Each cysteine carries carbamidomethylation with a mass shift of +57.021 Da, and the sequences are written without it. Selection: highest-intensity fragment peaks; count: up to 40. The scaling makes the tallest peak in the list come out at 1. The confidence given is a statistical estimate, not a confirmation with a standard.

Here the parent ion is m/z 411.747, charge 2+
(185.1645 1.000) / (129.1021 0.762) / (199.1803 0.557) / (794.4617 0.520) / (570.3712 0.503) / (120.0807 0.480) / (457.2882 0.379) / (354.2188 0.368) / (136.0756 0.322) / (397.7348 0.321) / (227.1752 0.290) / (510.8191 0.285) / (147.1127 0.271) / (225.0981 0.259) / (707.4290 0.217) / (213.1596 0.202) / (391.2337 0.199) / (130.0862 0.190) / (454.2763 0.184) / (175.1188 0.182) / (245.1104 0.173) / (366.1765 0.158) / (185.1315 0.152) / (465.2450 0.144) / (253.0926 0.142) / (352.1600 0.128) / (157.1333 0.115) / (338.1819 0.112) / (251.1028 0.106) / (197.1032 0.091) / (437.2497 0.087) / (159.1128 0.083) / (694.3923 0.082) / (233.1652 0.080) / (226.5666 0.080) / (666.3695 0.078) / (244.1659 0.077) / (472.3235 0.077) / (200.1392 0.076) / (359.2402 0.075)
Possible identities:
1. KFGVPFK - 0.90
Chemical formula: C42H63N9O8; Intensity explained: 21%; Cleavages seen: 3 of 6; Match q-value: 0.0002; Protein's organism: Fervidobacterium pennivorans
Ion assignments: Imm-F = 120.0807 | y(1)-H2O = 129.1021 | y(1)-NH3 = 130.0862 | y(1) = 147.1127 | y(3) = 391.2337 | y(6) = 694.3923
Looks chimeric with: VILLSHLGRPK/3 at m/z 411.60, with b(2) = 213.1596 | y(2) = 244.1659 | y(4) = 457.2882 | y(5) = 570.3712 | y(6) = 707.4290 | y(7) = 794.4617

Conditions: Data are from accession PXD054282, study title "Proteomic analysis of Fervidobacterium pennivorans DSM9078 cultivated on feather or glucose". The specimen is from Fervidobacterium pennivorans DSM 9078. Sample details: strain: DSM 9078; genome: CP003260. The peptides come from proteins digested with trypsin. Source instrument: Orbitrap Exploris 480.